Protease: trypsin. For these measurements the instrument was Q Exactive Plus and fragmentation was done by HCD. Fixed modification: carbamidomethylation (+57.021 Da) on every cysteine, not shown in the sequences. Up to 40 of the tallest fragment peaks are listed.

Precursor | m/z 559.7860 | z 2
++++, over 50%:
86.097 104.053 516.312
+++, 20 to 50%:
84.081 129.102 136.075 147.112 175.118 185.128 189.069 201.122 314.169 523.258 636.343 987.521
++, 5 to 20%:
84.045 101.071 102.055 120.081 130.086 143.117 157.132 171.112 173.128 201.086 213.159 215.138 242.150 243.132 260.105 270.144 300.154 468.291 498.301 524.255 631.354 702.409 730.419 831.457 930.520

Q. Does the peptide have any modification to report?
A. No modifications to list.

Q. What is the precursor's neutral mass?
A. Taking the proton mass 1.00728 off the m/z and then multiplying by 2 gives 1117.557 Da.

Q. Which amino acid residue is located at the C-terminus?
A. K = lysine.

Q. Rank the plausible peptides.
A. MGAEVYHALK
ID confidence: high

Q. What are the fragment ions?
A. 84.045 -> imm. E-H2O, 84.081 -> imm. K-NH3, 86.097 -> imm. L/I, 102.055 -> imm. E, 104.053 -> imm. M, 129.102 -> y1-H2O, 130.086 -> y1-NH3, 136.075 -> imm. Y, 147.112 -> y1, 189.069 -> b2, 260.105 -> b3, 300.154 -> internal AEV, 468.291 -> y4, 631.354 -> y5, 730.419 -> y6, 987.521 -> y9

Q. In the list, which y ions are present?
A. y1, y4, y5, y6 and y9.

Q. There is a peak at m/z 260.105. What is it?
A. Ion b3 is the peak at m/z 260.105: the first 3 residues (MGA), charge 1+.

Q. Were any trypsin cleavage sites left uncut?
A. No, none.

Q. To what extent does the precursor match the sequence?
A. Calculated m/z 559.7868 implies an error of -1.4 ppm.